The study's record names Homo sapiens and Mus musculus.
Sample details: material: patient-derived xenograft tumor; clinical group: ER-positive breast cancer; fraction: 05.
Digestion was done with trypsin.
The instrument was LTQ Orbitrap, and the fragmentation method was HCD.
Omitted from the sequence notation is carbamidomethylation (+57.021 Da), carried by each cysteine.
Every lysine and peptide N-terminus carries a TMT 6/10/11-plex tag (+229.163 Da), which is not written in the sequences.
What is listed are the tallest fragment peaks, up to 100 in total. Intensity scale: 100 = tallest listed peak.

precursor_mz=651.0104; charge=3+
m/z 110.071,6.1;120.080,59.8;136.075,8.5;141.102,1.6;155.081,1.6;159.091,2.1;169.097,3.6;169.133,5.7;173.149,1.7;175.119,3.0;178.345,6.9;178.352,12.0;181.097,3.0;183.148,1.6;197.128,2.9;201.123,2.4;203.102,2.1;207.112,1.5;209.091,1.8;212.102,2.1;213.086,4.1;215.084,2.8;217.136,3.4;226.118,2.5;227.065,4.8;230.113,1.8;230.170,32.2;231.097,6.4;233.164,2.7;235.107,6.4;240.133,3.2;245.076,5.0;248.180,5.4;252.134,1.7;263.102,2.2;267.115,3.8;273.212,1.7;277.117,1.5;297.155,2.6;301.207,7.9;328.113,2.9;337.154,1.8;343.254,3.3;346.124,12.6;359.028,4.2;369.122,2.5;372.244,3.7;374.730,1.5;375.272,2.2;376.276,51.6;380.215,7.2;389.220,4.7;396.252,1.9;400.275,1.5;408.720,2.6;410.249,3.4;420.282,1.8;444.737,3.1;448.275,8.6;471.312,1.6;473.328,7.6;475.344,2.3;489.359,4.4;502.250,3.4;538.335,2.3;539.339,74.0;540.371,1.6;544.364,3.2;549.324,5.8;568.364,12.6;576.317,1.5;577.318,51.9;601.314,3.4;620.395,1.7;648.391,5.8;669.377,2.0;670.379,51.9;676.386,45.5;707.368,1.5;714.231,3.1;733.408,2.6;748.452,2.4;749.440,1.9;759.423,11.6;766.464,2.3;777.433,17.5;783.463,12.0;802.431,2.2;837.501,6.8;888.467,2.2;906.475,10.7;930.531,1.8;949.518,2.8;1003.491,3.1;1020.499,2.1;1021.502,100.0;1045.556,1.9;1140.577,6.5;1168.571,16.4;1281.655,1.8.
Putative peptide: AFEVTEDFLMYK (99%)
PTMs: only the fixed ones; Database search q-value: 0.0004; Source protein: Pro-cathepsin H (Ctsh, P49935); Species: Mus musculus; Observed mass: 1950.009 Da; Termini: one end was not made by the enzyme
What each peak is: 120.080: immonium F, 136.075: immonium Y, 201.123: VT internal, 203.102: TE-CO internal, 213.086: TE-H2O internal, 227.065: ED-H2O internal, 230.170: cleaved tag, 231.097: TE internal, 235.107: DF-CO internal, 245.076: ED internal, 263.102: DF internal, 273.212: a1, 277.117: FE internal, 301.207: b1, 328.113: TED-H2O internal, 346.124: TED internal, 376.276: y1, 420.282: a2, 448.275: b2, 539.339: y2, 549.324: a3, 577.318: b3, 648.391: a4, 670.379: y3, 676.386: b4, 749.440: a5, 759.423: b5-H2O, 777.433: b5, 783.463: y4, 888.467: b6-H2O, 906.475: b6, 930.531: y5, 1003.491: b7-H2O, 1021.502: b7, 1045.556: y6, 1140.577: a8, 1168.571: b8, 1281.655: b9